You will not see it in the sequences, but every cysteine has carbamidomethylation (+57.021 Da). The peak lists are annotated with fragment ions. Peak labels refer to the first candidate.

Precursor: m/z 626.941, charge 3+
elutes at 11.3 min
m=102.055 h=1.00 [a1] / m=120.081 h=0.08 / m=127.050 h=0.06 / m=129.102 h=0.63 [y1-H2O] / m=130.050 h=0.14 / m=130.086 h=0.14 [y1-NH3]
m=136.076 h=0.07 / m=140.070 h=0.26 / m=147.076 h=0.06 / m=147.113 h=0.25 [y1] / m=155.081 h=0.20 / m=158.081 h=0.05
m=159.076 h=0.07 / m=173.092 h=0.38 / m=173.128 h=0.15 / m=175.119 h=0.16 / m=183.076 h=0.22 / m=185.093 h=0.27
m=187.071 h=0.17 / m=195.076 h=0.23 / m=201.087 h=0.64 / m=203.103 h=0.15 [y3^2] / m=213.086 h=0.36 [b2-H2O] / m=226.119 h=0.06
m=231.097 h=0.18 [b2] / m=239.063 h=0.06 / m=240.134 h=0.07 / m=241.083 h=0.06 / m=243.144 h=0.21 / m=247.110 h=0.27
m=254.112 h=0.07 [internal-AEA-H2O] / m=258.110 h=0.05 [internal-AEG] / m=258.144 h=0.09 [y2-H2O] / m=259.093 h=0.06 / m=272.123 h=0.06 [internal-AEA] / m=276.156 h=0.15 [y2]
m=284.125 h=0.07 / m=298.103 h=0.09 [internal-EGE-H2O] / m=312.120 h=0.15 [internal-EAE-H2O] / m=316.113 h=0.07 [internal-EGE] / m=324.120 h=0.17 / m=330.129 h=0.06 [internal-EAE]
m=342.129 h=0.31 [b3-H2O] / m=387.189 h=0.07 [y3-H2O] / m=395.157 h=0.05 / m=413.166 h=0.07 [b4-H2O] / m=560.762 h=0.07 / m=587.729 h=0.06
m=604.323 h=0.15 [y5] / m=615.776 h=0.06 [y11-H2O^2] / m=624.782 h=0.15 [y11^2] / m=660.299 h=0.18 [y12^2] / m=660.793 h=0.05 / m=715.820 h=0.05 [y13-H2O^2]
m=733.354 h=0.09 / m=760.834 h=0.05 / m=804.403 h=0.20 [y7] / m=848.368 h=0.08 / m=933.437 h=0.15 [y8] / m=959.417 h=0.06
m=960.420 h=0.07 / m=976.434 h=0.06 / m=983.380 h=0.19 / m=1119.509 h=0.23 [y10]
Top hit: ETEAEAEGEEAEAKEEK [very strong, 99%]
Elemental formula: C75H119N19O37 | Calculated monoisotopic mass: 1877.8014 Da | Share of listed intensity explained: 51% | Cleavages seen: 10 of 16 | Species: Homo sapiens | Residues whose order the peaks leave open: E1-T2, E3-E5, G8-E9, A11-E12, A13-K14

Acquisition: The sample was taken from Homo sapiens. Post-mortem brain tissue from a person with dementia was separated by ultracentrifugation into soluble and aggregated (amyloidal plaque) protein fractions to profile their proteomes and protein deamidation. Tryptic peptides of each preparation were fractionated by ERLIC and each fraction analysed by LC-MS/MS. Conditions of this sample: run type: fraction series; material: post-mortem brain tissue; clinical group: dementia; fraction: ERLIC fraction 19. The technique used to fragment the peptides was HCD.